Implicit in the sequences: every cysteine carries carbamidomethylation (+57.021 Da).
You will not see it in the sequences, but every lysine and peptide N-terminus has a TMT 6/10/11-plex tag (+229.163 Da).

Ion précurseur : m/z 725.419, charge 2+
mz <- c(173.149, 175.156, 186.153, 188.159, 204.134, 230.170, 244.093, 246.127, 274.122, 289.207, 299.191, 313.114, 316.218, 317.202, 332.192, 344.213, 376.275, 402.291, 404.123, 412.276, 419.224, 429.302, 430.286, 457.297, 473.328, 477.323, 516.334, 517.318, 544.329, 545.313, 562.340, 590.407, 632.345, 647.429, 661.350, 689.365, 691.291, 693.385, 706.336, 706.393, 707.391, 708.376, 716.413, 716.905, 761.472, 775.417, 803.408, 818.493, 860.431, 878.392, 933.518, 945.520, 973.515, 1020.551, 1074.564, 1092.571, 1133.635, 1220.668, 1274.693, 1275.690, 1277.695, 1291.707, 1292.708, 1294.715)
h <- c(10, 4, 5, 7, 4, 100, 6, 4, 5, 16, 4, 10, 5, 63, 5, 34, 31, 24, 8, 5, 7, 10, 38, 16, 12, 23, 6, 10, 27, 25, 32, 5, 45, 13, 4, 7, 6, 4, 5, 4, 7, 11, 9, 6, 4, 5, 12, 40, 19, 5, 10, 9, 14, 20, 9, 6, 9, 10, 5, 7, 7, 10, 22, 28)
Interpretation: SISDGNGLTK
Confidence in the match: 99%
Formula: C56[13C]8H110N14[15N]2O21
Theoretical neutral mass: 1448.8241 Da
Bond coverage: 9 of 9
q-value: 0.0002
Protein match: Prostaglandin reductase 1 (Ptgr1, Q91YR9)
Species: Mus musculus
Fragment matches: 376.28 is y1, 477.32 is y2, 590.41 is y3, 647.43 is y4, 761.47 is y5, 818.49 is y6, 933.52 is y7, 1020.55 is y8, 1133.64 is y9, 317.20 is b1, 430.29 is b2, 517.32 is b3, 632.35 is b4, 689.37 is b5, 803.41 is b6, 860.43 is b7, 973.52 is b8, 1074.56 is b9, 412.28 is b2-H2O, 289.21 is a1, 402.29 is a2, 775.42 is a6, 945.52 is a8, 716.41 is precursor-H2O^2, 716.91 is precursor-NH3^2, 230.17 is whole tag

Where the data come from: Organism: Mus musculus. Recorded for this sample: material: jejunal tissue. The digesting enzyme was trypsin. Measured on Orbitrap Fusion Lumos (HCD).